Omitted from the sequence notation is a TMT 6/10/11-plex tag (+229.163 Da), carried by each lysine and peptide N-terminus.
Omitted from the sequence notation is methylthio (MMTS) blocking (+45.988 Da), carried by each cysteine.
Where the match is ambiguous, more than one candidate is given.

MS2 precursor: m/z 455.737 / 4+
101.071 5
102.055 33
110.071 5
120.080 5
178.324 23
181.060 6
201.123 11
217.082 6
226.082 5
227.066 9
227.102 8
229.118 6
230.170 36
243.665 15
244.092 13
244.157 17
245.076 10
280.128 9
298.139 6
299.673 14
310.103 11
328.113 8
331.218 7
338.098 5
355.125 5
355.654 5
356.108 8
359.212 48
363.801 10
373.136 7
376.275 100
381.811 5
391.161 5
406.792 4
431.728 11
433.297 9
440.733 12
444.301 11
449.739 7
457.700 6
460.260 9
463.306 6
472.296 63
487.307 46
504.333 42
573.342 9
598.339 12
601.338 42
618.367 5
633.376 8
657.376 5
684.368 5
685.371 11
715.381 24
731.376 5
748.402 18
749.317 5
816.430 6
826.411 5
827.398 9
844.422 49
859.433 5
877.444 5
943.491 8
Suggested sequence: ELENEVEN(deam)EQK - near certain, 99%
PTMs: deamidation on N8
Chemical formula: C71[13C]8H128N16[15N]2O30
Theoretical neutral mass: 1818.9253 Da
Measured neutral mass: 1818.919 Da
Order not fixed by the main ion series: none
Annotated peaks: y1 376.275 | y2 504.333 | y3 633.376 | y4 748.402 | y5 877.444 | b1 359.212 | b2 472.296 | b3 601.338 | b4 715.381 | b5 844.422 | b6 943.491 | y2-NH3 487.307 | y2-NH3²⁺ 244.157 | y5-H2O 859.433 | b5-H2O 826.411 | b5-NH3 827.398 | a1 331.218 | a2 444.301 | a3 573.342 | a5 816.430 | int EV-CO 201.123 | int EN(deam)-CO 217.082 | int EN-H2O 226.082 | int EN(deam)-H2O 227.066 | int EV 229.118 | int EN 244.092 | int EN(deam) 245.076 | int ENE-H2O 355.125 | int ENE 373.136 | Imm-Q 101.071 | Imm-E 102.055 | tag ion 230.170

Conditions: Species of origin: Mus musculus. Sample details: strain: C57BL/6J; material: quadriceps muscle; extract: TiO2 phosphopeptide enrichment (acetyl-lysine flow-through); sex: female; mixed groups: young, aged, aged + Corylin, pooled reference. Peptides were generated by digestion with trypsin. Data acquired on Orbitrap Fusion Lumos.